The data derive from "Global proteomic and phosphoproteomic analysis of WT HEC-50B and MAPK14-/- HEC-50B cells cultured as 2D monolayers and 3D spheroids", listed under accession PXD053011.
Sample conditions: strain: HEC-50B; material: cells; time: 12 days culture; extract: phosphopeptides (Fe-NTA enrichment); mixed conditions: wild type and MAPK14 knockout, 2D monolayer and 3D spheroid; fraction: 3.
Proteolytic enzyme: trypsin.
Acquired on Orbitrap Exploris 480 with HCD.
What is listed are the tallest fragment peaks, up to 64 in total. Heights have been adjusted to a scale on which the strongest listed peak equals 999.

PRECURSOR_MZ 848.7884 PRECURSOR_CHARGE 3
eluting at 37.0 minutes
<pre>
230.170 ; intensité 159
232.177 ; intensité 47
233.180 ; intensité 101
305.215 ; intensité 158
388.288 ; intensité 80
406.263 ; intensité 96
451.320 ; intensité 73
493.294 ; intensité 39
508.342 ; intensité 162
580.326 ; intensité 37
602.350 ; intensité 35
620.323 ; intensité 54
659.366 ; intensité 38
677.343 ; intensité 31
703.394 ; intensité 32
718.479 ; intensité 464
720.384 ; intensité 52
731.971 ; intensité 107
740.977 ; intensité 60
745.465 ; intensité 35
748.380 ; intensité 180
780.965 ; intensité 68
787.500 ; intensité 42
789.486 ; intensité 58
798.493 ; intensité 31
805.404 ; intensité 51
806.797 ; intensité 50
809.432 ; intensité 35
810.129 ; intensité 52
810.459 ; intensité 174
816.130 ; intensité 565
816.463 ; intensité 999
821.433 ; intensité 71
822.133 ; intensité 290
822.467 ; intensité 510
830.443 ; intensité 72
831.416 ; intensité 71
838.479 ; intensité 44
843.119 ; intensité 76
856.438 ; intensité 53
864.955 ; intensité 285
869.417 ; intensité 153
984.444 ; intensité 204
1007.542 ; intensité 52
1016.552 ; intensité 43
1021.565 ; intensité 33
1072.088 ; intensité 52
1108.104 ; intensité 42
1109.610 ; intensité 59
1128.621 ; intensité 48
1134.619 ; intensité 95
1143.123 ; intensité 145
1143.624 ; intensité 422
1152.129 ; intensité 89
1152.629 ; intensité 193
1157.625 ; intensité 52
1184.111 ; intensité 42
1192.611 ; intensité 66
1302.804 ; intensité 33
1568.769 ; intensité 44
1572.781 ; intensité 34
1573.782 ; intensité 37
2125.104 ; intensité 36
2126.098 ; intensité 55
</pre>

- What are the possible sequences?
  [+304.2071]-TSSSSDDSK[+304.2071]RS[+79.9663]PLGK[+304.2071], probability 0.98

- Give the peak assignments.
  451.320: y1
508.342: y2
718.479: y4
780.965: y8^2
838.479: y9^2
406.263: b1
493.294: b2
580.326: b3
869.417: b6
984.444: b7
830.443: b10^2
787.500: y5-98
731.971: y8-98^2
789.486: y9-98^2
821.433: b10-18^2
864.955: b11-98^2
816.130: parent-98^3
843.119: parent-17^3
305.215: intact tag
816.463: parent-98^3 iso1

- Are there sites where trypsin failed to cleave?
  Missed cleavage count: 2; located after K9 and R10.